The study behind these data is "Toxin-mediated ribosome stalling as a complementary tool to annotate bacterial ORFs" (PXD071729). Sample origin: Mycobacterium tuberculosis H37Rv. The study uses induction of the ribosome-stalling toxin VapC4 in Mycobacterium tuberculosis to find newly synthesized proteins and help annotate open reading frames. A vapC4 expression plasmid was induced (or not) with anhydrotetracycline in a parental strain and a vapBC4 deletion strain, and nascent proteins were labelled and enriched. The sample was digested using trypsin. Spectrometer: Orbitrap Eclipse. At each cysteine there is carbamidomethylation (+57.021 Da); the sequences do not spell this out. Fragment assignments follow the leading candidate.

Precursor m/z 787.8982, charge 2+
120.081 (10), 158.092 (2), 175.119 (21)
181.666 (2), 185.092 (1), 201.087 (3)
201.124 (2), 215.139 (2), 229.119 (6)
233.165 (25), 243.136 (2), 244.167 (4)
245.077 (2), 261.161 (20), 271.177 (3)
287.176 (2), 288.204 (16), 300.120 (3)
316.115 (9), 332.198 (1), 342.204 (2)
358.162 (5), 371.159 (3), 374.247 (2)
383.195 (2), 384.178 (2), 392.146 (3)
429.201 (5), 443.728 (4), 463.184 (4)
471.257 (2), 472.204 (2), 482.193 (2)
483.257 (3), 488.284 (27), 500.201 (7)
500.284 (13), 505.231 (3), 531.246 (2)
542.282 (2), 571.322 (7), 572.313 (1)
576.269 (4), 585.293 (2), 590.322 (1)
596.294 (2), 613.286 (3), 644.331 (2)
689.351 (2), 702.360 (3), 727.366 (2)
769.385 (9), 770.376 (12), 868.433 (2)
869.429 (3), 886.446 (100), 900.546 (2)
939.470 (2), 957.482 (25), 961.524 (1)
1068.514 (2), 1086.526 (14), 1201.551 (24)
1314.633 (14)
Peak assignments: y1 +R (175.119), y4 +PLD (500.284), y5 +A (571.322), y6 +M (702.360), y8 +PS (886.446), y8^2 (443.728), y9 +A (957.482), y10 +E (1086.526), y11 +D (1201.551), y12 +L (1314.633), b2 +FL (261.161), b3 +L (374.247), b6 +DEA (689.351), y1-NH3 (158.092), y4-NH3 (483.257), y8-H2O (868.433), y8-NH3 (869.429), y9-H2O (939.470), y10-H2O (1068.514), b4-H2O (471.257), a2 (233.165), internal PS (185.092), internal EA (201.087), internal LD-CO (201.124), internal LD (229.119), internal DE (245.077), internal DEA (316.115), internal LLD (342.204), internal LDE (358.162), internal LDEA (429.201), imm F (120.081)
Sequence: FLLDEAPSMAPLDR
Posterior probability: 0.98
Error: +0.5 ppm; Bonds covered: 9 of 13; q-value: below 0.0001; Neutral mass: 1573.782 Da; Stretches of unproven order: F1-L2, P7-S8, P11-D13